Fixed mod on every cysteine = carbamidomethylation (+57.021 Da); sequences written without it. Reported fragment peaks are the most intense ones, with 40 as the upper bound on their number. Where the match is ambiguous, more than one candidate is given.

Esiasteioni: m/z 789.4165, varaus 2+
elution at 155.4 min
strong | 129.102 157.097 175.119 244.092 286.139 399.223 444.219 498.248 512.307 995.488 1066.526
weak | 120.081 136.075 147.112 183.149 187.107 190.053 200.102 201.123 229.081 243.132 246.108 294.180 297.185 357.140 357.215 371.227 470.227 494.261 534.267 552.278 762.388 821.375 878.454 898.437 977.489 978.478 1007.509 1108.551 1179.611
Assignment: [+43.0058]-IEILAPPNGSVPGDR [99%]
Formula: C68H112N20O23 | Theoretical neutral mass: 1576.8209 Da | Error: -1.6 ppm | Intensity explained: 69% | Precursor neutral mass: 1576.818 Da
Assignments: y1 175.119, y4 444.219, y9 898.437, y10 995.488, y10 2+ 498.248, y11 1066.526, y12 1179.611, b1 157.097, b2 286.139, b3 399.223, b4 512.307, a1 129.102, a3 371.227, internal SV 187.107, internal EI 243.132, internal PPNGSV 552.278

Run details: The sample analysed here came from Homo sapiens. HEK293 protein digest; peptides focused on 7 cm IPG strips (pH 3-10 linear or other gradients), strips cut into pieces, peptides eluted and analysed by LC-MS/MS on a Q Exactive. Sample conditions: run type: fraction series; strain: HEK293; material: cells; dose: 250 µg peptide; fraction: 01. The peptides result from digestion with trypsin. Dissociation method: HCD.